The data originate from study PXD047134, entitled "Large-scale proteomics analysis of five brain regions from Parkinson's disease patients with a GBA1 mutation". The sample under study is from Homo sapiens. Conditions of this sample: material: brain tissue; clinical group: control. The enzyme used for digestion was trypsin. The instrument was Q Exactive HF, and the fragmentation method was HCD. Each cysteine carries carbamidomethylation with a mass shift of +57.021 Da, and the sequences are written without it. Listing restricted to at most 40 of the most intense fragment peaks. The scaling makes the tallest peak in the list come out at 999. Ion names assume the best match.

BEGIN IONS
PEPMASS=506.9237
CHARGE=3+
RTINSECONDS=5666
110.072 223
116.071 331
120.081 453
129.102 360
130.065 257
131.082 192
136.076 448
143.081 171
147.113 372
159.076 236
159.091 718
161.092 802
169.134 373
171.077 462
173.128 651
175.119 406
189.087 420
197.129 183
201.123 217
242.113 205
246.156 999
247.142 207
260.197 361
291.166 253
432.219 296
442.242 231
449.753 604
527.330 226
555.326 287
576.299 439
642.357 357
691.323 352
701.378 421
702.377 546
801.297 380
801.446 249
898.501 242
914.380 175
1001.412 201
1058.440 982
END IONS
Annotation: 147.113 [y1]; 291.166 [y3]; 576.299 [y6]; 691.323 [y7]; 442.242 [b4]; 555.326 [b5]; 642.357 [b6]; 129.102 [y1-H2O]; 527.330 [a5]; 159.091 [Imm-W]
Candidates, best first:
  RPTSISWDGLDSGK	99%
Mods: none | Molecular formula: C65H103N19O23 | Backbone bonds with an ion: 7 of 13 | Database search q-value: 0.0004 | From protein: Phosphatidylethanolamine-binding protein 1 (PEBP1, P30086) | Residues: 49-62 | Observed mass: 1517.749 Da | Cleavage: one end was not made by the enzyme | Order not shown by the fragments: R1-S4, G9-D11, S12-G13